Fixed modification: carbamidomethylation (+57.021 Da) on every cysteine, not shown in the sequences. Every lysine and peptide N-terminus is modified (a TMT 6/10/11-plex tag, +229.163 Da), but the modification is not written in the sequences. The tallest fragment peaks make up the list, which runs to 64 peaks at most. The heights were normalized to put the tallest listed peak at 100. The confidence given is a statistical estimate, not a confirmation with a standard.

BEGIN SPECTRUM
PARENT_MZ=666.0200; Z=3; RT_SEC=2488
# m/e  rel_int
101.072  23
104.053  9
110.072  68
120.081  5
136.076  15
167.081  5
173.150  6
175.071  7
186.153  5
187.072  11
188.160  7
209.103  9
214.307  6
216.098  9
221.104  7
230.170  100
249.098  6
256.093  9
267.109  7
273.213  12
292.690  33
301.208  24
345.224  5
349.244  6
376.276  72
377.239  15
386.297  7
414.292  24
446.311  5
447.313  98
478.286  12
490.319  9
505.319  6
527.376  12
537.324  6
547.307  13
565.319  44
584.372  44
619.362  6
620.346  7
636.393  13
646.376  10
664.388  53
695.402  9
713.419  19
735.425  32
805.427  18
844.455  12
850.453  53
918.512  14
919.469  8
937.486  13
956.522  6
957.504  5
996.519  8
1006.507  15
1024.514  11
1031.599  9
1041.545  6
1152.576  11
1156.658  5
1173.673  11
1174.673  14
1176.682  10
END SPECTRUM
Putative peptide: FTSVADSSQMEHAK
Match confidence: strong, 90%
Formula: C80[13C]8H140N20[15N]2O28S | Calculated mass: 1995.0137 Da | Matched intensity: 76% | Protein: Nebulin-related-anchoring protein (Nrap, Q80XB4) | Residues: 724-737 | Observed mass: 1995.038 Da | Residues whose order the peaks leave open: none
Explained peaks: 101.07 -> Q immonium, 104.05 -> M immonium, 110.07 -> H immonium, 120.08 -> F immonium, 175.07 -> internal SS, 187.07 -> internal AD, 209.10 -> internal HA, 216.10 -> internal SQ, 230.17 -> cleaved tag, 249.10 -> internal EH-H2O, 267.11 -> internal EH, 292.69 -> y3^2, 349.24 -> a1, 376.28 -> y1, 377.24 -> b1, 447.31 -> y2, 478.29 -> b2, 537.32 -> a3, 547.31 -> b3-H2O, 565.32 -> b3, 584.37 -> y3, 636.39 -> a4, 646.38 -> b4-H2O, 664.39 -> b4, 695.40 -> y4-H2O, 713.42 -> y4, 735.43 -> b5, 844.46 -> y5, 850.45 -> b6, 919.47 -> b7-H2O, 937.49 -> b7, 996.52 -> a8, 1006.51 -> b8-H2O, 1024.51 -> b8, 1041.55 -> y7-H2O, 1152.58 -> b9

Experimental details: Sample from Mus musculus. The protease here was trypsin. The measurements were made on Q Exactive HF.